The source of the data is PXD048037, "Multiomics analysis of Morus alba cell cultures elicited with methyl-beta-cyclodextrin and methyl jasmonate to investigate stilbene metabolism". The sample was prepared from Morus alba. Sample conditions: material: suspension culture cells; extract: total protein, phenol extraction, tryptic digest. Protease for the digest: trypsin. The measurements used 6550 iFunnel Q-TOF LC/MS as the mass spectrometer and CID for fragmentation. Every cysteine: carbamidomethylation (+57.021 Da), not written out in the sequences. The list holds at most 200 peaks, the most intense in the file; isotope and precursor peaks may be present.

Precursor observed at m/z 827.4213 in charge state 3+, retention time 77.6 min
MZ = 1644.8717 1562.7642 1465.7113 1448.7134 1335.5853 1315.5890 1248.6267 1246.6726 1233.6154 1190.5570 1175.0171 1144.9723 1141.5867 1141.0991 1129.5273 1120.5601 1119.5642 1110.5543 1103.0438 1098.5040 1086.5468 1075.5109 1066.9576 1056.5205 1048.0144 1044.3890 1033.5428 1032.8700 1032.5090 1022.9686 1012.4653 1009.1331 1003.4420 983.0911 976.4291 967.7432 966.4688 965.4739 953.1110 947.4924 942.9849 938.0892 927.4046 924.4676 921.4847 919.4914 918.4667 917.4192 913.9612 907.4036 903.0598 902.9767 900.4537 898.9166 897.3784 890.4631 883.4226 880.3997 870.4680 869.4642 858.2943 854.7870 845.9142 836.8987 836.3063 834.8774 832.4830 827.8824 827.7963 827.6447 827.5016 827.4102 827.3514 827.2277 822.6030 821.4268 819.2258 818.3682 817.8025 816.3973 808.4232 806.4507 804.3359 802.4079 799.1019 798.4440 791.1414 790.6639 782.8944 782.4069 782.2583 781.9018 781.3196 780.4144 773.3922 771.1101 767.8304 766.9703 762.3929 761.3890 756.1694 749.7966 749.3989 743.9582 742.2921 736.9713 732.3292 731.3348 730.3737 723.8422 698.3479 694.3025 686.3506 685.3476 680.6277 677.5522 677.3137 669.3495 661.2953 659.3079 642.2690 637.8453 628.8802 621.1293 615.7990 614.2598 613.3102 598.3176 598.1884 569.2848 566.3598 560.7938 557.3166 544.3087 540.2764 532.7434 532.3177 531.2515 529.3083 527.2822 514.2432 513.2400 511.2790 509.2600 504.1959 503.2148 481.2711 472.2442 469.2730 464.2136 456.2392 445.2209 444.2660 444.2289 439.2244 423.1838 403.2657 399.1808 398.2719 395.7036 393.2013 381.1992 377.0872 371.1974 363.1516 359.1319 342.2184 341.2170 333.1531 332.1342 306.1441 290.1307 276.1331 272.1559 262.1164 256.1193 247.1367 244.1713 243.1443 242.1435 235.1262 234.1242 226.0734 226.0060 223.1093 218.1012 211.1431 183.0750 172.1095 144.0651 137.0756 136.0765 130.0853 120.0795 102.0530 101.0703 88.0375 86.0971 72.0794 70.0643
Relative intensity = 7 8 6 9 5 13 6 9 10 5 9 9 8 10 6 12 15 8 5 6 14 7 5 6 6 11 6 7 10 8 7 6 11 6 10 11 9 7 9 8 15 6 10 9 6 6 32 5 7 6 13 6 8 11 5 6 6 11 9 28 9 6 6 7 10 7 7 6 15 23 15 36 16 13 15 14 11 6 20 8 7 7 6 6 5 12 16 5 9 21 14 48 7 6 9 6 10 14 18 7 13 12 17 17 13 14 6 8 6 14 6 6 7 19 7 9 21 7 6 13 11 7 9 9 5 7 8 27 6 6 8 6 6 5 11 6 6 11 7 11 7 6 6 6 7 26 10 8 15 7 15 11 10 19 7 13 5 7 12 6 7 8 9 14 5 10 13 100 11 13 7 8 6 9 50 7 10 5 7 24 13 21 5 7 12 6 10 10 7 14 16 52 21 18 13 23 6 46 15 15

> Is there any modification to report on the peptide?
No, there is none to report.

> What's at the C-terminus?
Lysine, written K.

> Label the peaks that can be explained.
341.2170: y3, 456.2392: y4, 527.2822: y5, 598.3176: y6, 685.3476: y7, 798.4440: y8, 869.4642: y9, 1119.5642: y11, 1465.7113: y14, 1562.7642: y15, 781.9018: y15++, 845.9142: y16++, 262.1164: b2, 677.3137: b7, 918.4667: b9, 1086.5468: b11, 1233.6154: b12, 1448.7134: b14, 130.0853: y1-NH3, 439.2244: y4-NH3, 509.2600: y5-H2O, 780.4144: y8-H2O, 615.7990: y12-NH3++, 942.9849: y18-H2O++, 503.2148: b5-H2O, 659.3079: b7-H2O, 773.3922: b8-NH3, 900.4537: b9-H2O, 234.1242: a2, 890.4631: a9, 821.4268: parent-H2O+++, 827.4102: parent+++, 276.1331: int(FQ), 531.2515: int(PAFQS), 70.0643: imm P, 72.0794: imm V, 86.0971: imm L/I, 88.0375: imm D, 101.0703: imm Q, 120.0795: imm F, 136.0765: imm Y, 342.2184: y3 isotope, 686.3506: y7 isotope, 782.4069: y15++ isotope, 870.4680: y9 isotope, 1120.5601: y11 isotope

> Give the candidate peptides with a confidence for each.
{"NFSTAGVIQPAFQSYALSAADPPK": "almost certain, 99%"}

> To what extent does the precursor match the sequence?
The theoretical value, m/z 827.4201, yields a relative error of +1.5 ppm.

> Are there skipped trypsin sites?
It has none.

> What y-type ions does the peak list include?
y3, y4, y5, y6, y7, y8, y9, y11, y14, y15 and y16.

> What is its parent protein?
SHSP domain-containing protein (L484_020098, W9RLQ2, Morus notabilis), residues 154 to 177.